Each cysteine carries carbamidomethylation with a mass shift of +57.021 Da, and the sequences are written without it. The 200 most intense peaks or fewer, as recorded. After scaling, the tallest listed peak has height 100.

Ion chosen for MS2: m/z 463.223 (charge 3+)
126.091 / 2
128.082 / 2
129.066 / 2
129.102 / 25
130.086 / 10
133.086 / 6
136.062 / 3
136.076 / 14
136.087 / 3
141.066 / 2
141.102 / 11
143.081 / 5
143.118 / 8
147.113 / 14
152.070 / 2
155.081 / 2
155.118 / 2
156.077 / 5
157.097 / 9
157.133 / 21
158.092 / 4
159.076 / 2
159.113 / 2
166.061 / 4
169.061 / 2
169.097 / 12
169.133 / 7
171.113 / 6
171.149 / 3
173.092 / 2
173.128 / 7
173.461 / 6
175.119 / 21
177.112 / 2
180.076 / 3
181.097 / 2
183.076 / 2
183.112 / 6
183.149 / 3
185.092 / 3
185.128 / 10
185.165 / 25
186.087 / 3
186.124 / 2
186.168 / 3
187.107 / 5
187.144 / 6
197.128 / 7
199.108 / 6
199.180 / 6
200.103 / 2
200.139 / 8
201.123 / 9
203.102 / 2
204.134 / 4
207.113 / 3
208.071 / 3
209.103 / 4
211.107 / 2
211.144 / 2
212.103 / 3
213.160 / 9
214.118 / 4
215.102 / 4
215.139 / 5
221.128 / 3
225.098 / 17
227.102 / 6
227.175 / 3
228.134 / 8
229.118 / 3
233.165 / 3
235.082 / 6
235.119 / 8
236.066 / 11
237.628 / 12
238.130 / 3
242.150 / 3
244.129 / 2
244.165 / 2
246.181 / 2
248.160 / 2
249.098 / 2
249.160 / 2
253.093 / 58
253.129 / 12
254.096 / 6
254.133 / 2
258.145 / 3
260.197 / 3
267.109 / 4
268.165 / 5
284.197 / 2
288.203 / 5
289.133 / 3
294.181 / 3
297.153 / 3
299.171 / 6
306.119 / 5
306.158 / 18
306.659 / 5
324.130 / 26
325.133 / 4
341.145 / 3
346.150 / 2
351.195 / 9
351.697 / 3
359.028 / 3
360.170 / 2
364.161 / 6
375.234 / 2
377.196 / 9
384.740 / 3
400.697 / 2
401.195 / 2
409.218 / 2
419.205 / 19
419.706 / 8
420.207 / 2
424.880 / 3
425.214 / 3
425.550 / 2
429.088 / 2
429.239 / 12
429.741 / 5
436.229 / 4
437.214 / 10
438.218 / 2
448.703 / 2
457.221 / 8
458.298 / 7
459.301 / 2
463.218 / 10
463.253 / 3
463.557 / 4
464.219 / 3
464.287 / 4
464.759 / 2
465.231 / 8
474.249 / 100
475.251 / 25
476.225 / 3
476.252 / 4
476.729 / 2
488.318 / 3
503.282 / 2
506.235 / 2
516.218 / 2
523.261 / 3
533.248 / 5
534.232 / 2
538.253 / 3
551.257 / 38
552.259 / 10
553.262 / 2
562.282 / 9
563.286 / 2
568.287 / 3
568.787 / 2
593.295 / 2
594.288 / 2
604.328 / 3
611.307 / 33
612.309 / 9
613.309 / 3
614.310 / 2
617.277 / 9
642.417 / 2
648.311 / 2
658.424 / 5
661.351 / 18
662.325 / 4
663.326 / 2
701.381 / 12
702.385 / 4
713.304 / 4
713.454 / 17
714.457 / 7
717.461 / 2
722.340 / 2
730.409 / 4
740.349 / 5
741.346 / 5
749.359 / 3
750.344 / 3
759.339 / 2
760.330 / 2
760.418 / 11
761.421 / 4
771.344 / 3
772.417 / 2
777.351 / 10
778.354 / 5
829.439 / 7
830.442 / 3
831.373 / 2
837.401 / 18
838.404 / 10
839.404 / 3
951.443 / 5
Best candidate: DHALNPEHPAMR
Conf.: 0.99
Modifications: none; Matched intensity: 54%; Order not fixed by the main ion series: none
Fragment matches: 474.249 y4, 253.093 b2, 551.257 b5, 611.307 y5, 324.130 b3, 475.251 y4 M+1, 175.119 y1, 157.133 AL-CO internal, 419.205 y7(2+), 837.401 y7, 306.158 y2, 225.098 a2, 237.628 y4(2+), 169.097 PA internal, 141.102 PA-CO internal, 185.128 AL internal, 838.404 y7 M+1, 437.214 b4, 777.351 b7, 552.259 b5 M+1, 612.309 y5 M+1, 377.196 y3, 235.119 HP internal, 228.134 LN internal, 457.221 parent-H2O(3+), 200.139 LN-CO internal, 419.706 y7(2+) M+1, 227.102 PE internal, 254.096 b2 M+1, 199.108 PE-CO internal, 235.082 b2-H2O, 299.171 ALN internal, 364.161 PEH internal, 306.119 b3-H2O, 740.349 y6, 778.354 b7 M+1, 951.443 y8, 533.248 b5-H2O, 741.346 y6 M+1, 158.092 y1-NH3, 267.109 EH internal, 476.252 y4 M+2, 436.229 HALN internal, 325.133 b3 M+1, 209.103 HA internal, 476.225 y8(2+), 568.287 y10(2+), 289.133 y2-NH3, 613.309 y5 M+2, 839.404 y7 M+2, 212.103 NP internal, 523.261 a5, 425.214 y11(3+) M+1, 238.130 y4(2+) M+1, 341.145 NPE internal, 229.118 y4-NH3(2+), 749.359 a7, 424.880 y11(3+), 506.235 b9(2+), 420.207 y7(2+) M+2, 409.218 a4, 759.339 b7-H2O, 249.098 EH-H2O internal, 534.232 b5-NH3, 760.330 b7-NH3, 614.310 y5 M+3, 476.729 y8(2+) M+1, 648.311 b6, 722.340 y6-H2O, 438.218 b4 M+1, 346.150 PEH-H2O internal, 448.703 b8-H2O(2+), 553.262 b5 M+2, 360.170 y3-NH3, 568.787 y10(2+) M+1, 425.550 y11(3+) M+2

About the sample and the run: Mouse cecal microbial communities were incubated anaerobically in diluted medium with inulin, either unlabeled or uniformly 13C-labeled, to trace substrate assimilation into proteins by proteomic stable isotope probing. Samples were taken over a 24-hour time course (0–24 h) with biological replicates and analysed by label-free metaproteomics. Cleaved with trypsin. Note that the data were acquired on Orbitrap Fusion with HCD fragmentation.